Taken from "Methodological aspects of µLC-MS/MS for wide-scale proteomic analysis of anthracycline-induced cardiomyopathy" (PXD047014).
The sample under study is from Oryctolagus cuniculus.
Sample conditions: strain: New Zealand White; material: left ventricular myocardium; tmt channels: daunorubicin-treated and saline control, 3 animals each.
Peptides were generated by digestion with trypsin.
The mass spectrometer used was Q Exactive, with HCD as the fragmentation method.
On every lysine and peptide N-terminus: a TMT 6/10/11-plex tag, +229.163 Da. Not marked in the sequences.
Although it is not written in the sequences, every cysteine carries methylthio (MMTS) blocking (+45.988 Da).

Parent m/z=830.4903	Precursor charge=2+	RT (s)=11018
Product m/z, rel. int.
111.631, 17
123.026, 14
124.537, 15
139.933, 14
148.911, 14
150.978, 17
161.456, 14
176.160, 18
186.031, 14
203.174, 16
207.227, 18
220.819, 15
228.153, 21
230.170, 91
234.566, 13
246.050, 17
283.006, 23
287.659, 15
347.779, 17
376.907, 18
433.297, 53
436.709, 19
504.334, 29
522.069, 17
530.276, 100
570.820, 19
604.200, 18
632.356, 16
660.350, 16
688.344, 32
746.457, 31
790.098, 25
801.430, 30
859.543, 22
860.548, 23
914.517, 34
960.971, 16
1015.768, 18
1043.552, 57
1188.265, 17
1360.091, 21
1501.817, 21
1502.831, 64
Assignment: GQDASILEIAGK
ID confidence: high
Formula: C67[13C]8H128N16[15N]2O23 | Bonds covered: 7 of 11 | Protein: Myomesin 2 (MYOM2, G1T4T6) | Residues: 1157-1168 | Residues whose order the peaks leave open: G1-D3, A4-S5, G11-K12
Ions assigned: whole tag 230.170 | y2 433.297 | y3 504.334 | b3 530.276 | a5 660.350 | b5 688.344 | y5 746.457 | b6 801.430 | y6 859.543 | y6 isotope 860.548 | b7 914.517 | b8 1043.552